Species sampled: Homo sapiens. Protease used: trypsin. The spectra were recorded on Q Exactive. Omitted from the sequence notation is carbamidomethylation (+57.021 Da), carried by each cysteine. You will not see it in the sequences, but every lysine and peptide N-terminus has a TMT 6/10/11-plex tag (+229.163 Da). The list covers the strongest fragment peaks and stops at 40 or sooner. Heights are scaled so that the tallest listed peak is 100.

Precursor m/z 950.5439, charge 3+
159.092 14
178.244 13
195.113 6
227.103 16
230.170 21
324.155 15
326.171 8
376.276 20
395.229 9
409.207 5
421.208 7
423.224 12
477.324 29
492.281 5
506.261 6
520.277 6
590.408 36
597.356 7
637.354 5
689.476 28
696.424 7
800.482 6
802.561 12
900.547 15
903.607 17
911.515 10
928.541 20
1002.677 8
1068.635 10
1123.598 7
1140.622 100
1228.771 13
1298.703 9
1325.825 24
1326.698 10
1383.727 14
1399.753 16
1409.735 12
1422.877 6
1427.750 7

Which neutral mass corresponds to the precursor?
Using (m/z − 1.00728) × 3, the mass is 2848.610 Da.

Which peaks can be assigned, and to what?
y1	376.276
y2	477.324
y3	590.408
y4	689.476
y5	802.561
y6	903.607
y7	1002.677
y9	1228.771
y10	1325.825
y11	1422.877
b5	800.482
b6	928.541
b8	1140.622
b9	1326.698
b10	1427.750
b3-17	597.356
b4-17	696.424
b6-17	911.515
b8-17	1123.598
b10-18	1409.735
a6	900.547
a9	1298.703
a10	1399.753
internal PP	195.113
internal PE	227.103
internal PPE	324.155
internal PEV	326.171
internal PPPE	421.208
internal PPEV	423.224
internal PPPEV	520.277
internal PPEVTL	637.354
W immonium	159.092
tag ion	230.170

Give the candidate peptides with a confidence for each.
VREVSQPDWTPPPEVTLVLTK, probability 99%